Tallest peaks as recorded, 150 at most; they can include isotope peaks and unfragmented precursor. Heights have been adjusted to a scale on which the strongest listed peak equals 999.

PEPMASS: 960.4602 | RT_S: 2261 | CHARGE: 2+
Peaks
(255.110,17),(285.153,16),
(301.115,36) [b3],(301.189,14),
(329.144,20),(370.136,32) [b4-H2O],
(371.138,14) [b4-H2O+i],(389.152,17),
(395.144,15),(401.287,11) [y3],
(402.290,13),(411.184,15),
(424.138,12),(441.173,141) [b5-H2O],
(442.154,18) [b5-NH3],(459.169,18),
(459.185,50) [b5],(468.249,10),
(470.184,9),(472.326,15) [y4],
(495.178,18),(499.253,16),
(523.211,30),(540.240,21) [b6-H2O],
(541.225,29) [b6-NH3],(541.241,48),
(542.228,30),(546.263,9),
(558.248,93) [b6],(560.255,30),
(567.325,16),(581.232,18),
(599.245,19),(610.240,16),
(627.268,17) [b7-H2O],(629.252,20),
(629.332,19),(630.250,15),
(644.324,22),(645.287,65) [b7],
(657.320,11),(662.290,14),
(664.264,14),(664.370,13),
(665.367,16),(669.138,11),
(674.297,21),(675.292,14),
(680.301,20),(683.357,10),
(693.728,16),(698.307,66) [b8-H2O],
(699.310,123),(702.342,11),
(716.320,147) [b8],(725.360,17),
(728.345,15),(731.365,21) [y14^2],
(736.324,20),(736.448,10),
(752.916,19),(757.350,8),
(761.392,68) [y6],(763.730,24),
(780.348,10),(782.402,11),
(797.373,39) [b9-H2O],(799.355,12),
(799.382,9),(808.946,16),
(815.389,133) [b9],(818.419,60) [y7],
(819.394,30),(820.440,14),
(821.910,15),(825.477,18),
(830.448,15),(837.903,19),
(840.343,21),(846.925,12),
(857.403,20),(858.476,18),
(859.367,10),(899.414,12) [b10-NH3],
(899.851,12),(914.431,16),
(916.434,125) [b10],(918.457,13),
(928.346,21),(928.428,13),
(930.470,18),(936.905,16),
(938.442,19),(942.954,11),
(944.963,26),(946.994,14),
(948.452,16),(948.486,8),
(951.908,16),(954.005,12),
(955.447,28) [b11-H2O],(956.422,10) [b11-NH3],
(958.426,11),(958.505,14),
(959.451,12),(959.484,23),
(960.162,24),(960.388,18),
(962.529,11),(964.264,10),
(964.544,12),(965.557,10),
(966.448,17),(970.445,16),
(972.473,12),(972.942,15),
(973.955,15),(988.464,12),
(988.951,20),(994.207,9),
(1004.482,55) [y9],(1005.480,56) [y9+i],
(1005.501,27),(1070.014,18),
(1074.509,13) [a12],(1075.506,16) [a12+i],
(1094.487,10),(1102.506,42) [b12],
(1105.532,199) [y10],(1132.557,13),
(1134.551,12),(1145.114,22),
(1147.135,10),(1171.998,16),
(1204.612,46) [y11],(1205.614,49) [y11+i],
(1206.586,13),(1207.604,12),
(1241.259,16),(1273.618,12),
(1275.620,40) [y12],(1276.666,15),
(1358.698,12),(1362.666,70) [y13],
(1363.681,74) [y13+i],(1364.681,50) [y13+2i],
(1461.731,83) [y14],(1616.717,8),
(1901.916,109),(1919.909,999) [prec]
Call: NDASAVSAVTGEGC(cam)EALLR (99%)
Chemical formula: C77H130N24O31S
Share of listed intensity explained: 61%
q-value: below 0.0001
Taxon: Caulobacter vibrioides

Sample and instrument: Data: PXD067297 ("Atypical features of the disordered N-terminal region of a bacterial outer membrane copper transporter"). Taxon: Caulobacter vibrioides NA1000. The sample: strain: NA1000; medium: PYE. Proteins were proteolysed with trypsin. Data were collected on timsTOF Pro.